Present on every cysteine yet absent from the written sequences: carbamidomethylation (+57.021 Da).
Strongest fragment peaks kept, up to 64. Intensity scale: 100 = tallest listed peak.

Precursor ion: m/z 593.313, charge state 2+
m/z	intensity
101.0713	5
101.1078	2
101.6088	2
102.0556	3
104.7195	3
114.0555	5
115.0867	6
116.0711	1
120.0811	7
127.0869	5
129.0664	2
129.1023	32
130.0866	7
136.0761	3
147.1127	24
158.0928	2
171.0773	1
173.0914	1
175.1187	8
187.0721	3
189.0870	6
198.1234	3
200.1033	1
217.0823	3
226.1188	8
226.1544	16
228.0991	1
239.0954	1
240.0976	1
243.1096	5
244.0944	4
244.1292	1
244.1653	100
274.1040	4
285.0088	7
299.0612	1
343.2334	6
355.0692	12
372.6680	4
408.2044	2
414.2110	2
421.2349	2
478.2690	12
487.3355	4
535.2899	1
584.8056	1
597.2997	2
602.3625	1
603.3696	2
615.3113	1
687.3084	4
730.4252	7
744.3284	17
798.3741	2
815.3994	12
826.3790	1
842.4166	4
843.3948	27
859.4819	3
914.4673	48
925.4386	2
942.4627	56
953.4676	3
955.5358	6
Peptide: REQSGEGVVPK (confidence 99%)
Formula: C49H84N16O18 | Explained intensity: 72% | Cleavages seen: 6 of 10 | Organism: Chlorella vulgaris
Fragment ions:
ion	m/z
y1	147.1127
y2	244.1653
y3	343.2334
b3	414.2110
b6	687.3084
b7	744.3284
b7 2+	372.6680
b8	843.3948
b9	942.4627
y1-H2O	129.1023
y1-NH3	130.0866
y2-H2O	226.1544
b9-NH3	925.4386
a8	815.3994
a9	914.4673
prec-NH3 2+	584.8056
int(GE)	187.0721
int(GEG)	244.0944
int(SGE)	274.1040
Imm-Q	101.0713
Imm-K	101.1078
Imm-E	102.0556

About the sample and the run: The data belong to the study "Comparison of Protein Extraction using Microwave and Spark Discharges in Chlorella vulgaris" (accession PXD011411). Material from Chlorella vulgaris was analysed. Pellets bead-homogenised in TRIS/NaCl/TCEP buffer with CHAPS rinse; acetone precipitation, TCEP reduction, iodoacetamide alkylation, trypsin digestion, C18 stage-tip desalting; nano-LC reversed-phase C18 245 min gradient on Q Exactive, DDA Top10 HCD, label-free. Cleavage enzyme: trypsin. Which instrument and fragmentation? Q Exactive and HCD.